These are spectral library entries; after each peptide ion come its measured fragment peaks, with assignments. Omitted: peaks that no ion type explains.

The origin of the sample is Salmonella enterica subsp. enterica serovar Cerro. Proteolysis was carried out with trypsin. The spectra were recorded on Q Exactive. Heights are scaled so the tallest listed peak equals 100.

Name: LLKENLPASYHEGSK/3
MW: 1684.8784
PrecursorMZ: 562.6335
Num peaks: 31
129.102 83 y(1)-H2O
130.086 8 y(1)-NH3
136.076 26 immonium Y
141.102 19 PA-CO internal
169.097 10 PA internal
199.180 60 a(2)
226.082 11 EN-H2O internal
227.176 8 b(2)
244.092 23 EN internal
267.109 12 HE internal
279.135 5 y(5)(2+)
291.167 22 y(3)
357.177 20 ENL internal
402.197 7 y(4)-H2O
420.209 33 y(4)
484.315 8 b(4)
485.271 12 LKEN internal
487.245 26 y(13)(3+)
488.232 38 y(9)(2+)
539.256 7 y(5)-H2O
557.266 48 y(5)
570.360 8 a(5)
598.355 35 b(5)
685.294 19 PASYHE internal
711.439 29 b(6)
720.330 12 y(6)
730.365 9 y(13)(2+)
730.866 10 y(13)(2+) 13C
807.363 53 y(7)
878.404 50 y(8)
975.454 100 y(9)
Certainty: 0.99

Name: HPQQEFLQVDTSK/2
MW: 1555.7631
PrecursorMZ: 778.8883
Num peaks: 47
110.072 45 immonium H
120.081 5 immonium F
129.102 29 y(1)-H2O
130.086 14 y(1)-NH3
147.113 25 y(1)
198.123 6 PQ-CO internal
207.124 3 a(2)
216.134 11 y(2)-H2O
226.118 33 PQ internal
234.145 44 y(2)
235.119 100 b(2)
240.097 5 QE-H2O internal
242.150 4 LQ internal
258.109 5 QE internal
298.139 4 VDT-H2O internal
316.151 3 VDT internal
317.180 4 y(3)-H2O
335.192 47 y(3)
343.161 3 QVD internal
345.167 68 b(3)-H2O
354.176 10 PQQ internal
389.216 4 FLQ internal
432.206 3 y(4)-H2O
450.220 35 y(4)
483.219 6 PQQE internal
495.742 6 b(8)-H2O(2+)
549.288 30 y(5)
620.275 5 b(5)
677.345 16 y(6)
701.848 6 y(12)-NH3(2+)
710.359 31 y(12)(2+)
743.375 4 PQQEFL internal
749.338 5 b(6)-H2O
767.349 13 b(6)
769.882 81 precursor-H2O(2+)
790.429 10 y(7)
862.416 15 b(7)-H2O
880.431 13 b(7)
937.492 11 y(8)
990.480 18 b(8)-H2O
1008.491 11 b(8)
1066.538 10 y(9)
1177.578 4 y(10)-NH3
1194.601 18 y(10)
1305.625 14 b(11)-H2O
1322.650 14 y(11)
1419.718 12 y(12)
Certainty: 0.99

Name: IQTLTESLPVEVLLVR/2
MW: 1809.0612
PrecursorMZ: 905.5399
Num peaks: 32
169.133 7 PV-CO internal
175.119 16 y(1)
183.149 8 LP-CO internal
187.144 8 TL-CO internal
197.128 13 PV internal
201.123 6 SL internal
211.144 10 LP internal
212.103 9 QT-H2O internal
214.155 2 a(2)
215.139 12 TL internal
225.123 8 b(2)-NH3
229.118 6 VE internal
230.114 6 QT internal
242.150 41 b(2)
274.187 3 y(2)
298.176 5 SLP internal
310.212 2 LPV internal
325.187 22 b(3)-H2O
326.169 10 b(3)-NH3
343.197 23 b(3)
425.238 5 PVEV internal
427.219 4 ESLP internal
438.272 6 b(4)-H2O
539.317 5 b(5)-H2O
599.425 7 y(5)
924.587 100 y(8)
1037.677 13 y(9)
1124.707 36 y(10)
1253.748 25 y(11)
1354.794 40 y(12)
1467.891 15 y(13)
1568.930 29 y(14)
Certainty: 0.99

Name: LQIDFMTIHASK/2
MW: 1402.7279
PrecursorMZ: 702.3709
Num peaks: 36
101.071 4 immonium Q
104.053 2 immonium M
110.072 16 immonium H
120.081 22 immonium F
129.102 7 y(1)-H2O
130.086 5 y(1)-NH3
147.112 7 y(1)
209.104 17 HA internal
214.155 16 a(2)
225.123 33 b(2)-NH3
229.118 4 ID internal
234.144 8 y(2)
235.108 2 DF-CO internal
242.150 100 b(2)
251.149 2 IH internal
263.102 2 DF internal
296.135 2 HAS internal
305.181 12 y(3)
322.184 3 IHA internal
355.235 4 b(3)
357.176 2 QID internal
376.184 2 IDF internal
394.141 3 DFM internal
423.233 4 TIHA internal
424.230 8 y(4)-H2O
442.240 37 y(4)
470.261 2 b(4)
504.244 2 QIDF internal
555.324 10 y(5)
636.819 6 y(11)-H2O(2+)
656.372 15 y(6)
787.414 12 y(7)
934.479 17 y(8)
1049.507 30 y(9)
1162.587 33 y(10)
1273.620 4 y(11)-NH3
Certainty: 0.99

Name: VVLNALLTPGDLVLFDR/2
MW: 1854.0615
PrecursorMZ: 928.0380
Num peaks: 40
158.092 3 y(1)-NH3
171.149 17 a(2)
175.119 29 y(1)
185.129 4 AL internal
185.165 3 VL-CO internal
186.087 7 NA internal
199.144 26 b(2)
213.160 6 VL internal
215.139 5 LT internal
228.134 16 LN internal
270.109 7 PGD internal
290.147 6 y(2)
298.213 4 ALL internal
299.171 39 LNA internal
312.228 7 b(3)
327.202 9 VLN internal
383.191 7 PGDL internal
398.239 26 VLNA internal
412.256 14 LNAL internal
437.213 6 y(3)
480.276 9 b(5)-NH3
482.258 5 PGDLV internal
497.306 22 b(5)
550.300 8 y(4)
593.367 9 b(6)-NH3
595.346 4 PGDLVL internal
610.392 9 b(6)
649.369 4 y(5)
762.450 33 y(6)
934.501 5 y(8)
1014.520 3 y(9)-NH3
1031.552 100 y(9)
1132.600 66 y(10)
1227.677 5 y(11)-H2O
1245.683 56 y(11)
1358.767 28 y(12)
1359.770 31 y(12) 13C
1429.810 10 y(13)
1543.859 9 y(14)
1544.859 10 y(14) 13C
Certainty: 0.99

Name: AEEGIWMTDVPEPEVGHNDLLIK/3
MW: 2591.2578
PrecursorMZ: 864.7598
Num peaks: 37
187.072 11 EG internal
199.108 13 PE-CO internal
201.087 59 b(2)
217.082 12 TD internal
227.103 30 PE internal
260.196 15 y(2)
290.132 17 WM-CO internal
316.114 8 EEG internal
316.150 13 TDV internal
318.127 13 WM internal
326.169 10 VPE internal
330.126 7 b(3)
348.122 29 MTD internal
373.280 7 y(3)
383.192 7 PEVG internal
387.150 37 b(4)
447.191 8 MTDV internal
472.241 32 a(5)
482.224 7 b(5)-H2O
486.235 6 EGIW internal
486.363 8 y(4)
500.233 16 b(5)
534.200 17 WMTD internal
617.843 54 y(11)(2+)
658.321 7 a(6)
686.310 13 b(6)
715.434 9 y(6)
730.890 42 y(13)(2+)
780.421 12 y(14)(2+)
852.495 7 y(7)
888.472 8 y(16)(2+)
909.517 28 y(8)
1008.592 12 y(9)
1234.681 56 y(11)
1442.767 7 y(13)-H2O
1443.752 8 y(13)-NH3
1460.772 100 y(13)
Certainty: 0.99